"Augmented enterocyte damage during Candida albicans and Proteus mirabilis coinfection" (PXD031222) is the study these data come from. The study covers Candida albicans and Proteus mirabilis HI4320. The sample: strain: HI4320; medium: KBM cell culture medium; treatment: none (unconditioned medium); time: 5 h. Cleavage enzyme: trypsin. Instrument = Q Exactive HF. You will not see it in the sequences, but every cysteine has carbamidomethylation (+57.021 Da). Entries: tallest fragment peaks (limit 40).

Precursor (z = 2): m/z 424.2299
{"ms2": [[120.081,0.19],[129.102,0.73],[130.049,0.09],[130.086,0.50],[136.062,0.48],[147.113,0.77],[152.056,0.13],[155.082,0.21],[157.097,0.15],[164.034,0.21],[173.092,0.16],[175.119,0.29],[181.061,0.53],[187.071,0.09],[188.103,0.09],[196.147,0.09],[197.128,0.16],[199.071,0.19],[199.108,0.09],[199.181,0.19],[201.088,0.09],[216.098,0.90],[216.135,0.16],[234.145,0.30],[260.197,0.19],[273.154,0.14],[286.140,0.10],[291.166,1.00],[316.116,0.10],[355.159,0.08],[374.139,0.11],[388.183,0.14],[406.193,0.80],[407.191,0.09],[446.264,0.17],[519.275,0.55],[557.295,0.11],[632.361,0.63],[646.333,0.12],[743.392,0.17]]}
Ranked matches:
#1 SQIIDGSK, 99%
Theoretical neutral mass: 846.4447 Da; Matched intensity: 64%; Backbone bonds with an ion: 6 of 7; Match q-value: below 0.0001; Neutral mass: 846.445 Da
Identified fragments:
- 129.102: y1-H2O+
- 130.086: y1-NH3+
- 147.113: y1+
- 188.103: a2+
- 199.071: b2-NH3+
- 216.098: b2+
- 216.135: y2-H2O+
- 234.145: y2+
- 273.154: y3-H2O+
- 286.140: internal IDG
- 291.166: y3+
- 388.183: y4-H2O+
- 406.193: y4+
- 519.275: y5+
- 557.295: b5+
- 632.361: y6+
- 743.392: y7-NH3+